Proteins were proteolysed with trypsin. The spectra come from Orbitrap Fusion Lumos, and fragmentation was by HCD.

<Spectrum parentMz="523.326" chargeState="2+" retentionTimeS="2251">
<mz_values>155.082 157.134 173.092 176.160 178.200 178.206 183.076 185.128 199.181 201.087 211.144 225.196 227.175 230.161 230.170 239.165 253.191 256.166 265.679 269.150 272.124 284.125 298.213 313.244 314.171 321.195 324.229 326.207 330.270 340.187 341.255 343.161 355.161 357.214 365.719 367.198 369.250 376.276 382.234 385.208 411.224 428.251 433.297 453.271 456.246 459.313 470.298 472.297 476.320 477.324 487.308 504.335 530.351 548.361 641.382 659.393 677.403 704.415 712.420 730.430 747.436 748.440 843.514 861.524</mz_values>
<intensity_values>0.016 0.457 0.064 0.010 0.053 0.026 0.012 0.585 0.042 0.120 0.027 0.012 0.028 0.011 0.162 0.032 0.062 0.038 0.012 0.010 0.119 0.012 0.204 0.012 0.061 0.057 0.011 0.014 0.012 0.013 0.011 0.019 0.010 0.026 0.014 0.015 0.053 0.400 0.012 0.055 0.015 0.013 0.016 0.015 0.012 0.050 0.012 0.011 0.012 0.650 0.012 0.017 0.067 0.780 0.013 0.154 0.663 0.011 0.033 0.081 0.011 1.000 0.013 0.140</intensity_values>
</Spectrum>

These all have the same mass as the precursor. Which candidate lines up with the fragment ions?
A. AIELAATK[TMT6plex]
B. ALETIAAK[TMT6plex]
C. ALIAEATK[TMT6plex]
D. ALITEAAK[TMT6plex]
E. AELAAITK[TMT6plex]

The answer is ALIAEATK[TMT6plex], option C. Per candidate, the matched b and y ions number 6 for A, 4 for B, 9 for C, 5 for D and 6 for E.

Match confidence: 99%
Assignments: y5 (748.440); y3 (548.361); y4 (677.403); y2 (477.324); b2 (185.128); a2 (157.134); y1 (376.276); b3 (298.213); whole tag (230.170); y4-H2O (659.393); y6 (861.524); internal AE (201.087); internal AEA (272.124); y5-H2O (730.430); y3-H2O (530.351); internal AT (173.092); internal IAE (314.171); internal IAEA (385.208); b4 (369.250); y2-H2O (459.313); internal LI-CO (199.181); internal LI (227.175); internal AT-H2O (155.082); y5-H2O 2+ (365.719); y6-H2O (843.514); internal AE-H2O (183.076); a4 (341.255)